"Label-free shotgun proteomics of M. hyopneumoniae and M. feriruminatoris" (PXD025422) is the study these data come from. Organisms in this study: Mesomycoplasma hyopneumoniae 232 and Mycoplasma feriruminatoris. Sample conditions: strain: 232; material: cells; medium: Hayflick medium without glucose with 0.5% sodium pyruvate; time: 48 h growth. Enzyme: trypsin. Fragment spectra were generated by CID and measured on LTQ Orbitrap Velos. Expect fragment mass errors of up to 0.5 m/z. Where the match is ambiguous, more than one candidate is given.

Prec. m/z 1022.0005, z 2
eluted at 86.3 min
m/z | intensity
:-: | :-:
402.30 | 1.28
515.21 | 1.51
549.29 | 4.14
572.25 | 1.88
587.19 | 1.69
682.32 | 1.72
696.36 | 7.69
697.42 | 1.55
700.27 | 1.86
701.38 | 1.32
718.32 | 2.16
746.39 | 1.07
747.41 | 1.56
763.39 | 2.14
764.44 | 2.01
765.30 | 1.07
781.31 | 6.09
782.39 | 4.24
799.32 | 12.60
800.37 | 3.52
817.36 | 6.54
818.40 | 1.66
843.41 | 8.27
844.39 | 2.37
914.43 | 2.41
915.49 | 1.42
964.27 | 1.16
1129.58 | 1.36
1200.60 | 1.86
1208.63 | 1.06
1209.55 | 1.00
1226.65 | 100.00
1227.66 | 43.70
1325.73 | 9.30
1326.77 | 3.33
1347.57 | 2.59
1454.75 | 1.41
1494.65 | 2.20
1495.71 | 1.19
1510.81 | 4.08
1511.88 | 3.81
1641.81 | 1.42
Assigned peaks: b5-H2O 515.21 | y4 549.29 | b6-H2O 572.25 | y5 696.36 | y5+i 697.42 | b7-H2O 700.27 | b7 718.32 | b8-H2O 799.32 | b8 817.36 | b8+i 818.40 | y6 843.41 | y6+i 844.39 | y10-H2O 1208.63 | y10 1226.65 | y10+i 1227.66 | y11 1325.73 | y11+i 1326.77 | b13 1347.57 | b14 1494.65 | b14+i 1495.71 | y13 1510.81 | y13+i 1511.88
Peptide candidates:
1) ETSSQGQVPQSAFFFQVR, very strong, 99%
Explained intensity: 85% | Backbone bonds with an ion: 6 of 17 | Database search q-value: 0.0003 | Protein: P146 adhesin like-protein, p97 paralog (p146, Q5ZZM3) | Protein positions: 1252-1269 | Taxon: Mesomycoplasma hyopneumoniae | Order taken from the database: E1-Q5, G6-Q7, P9-A12, F15-R18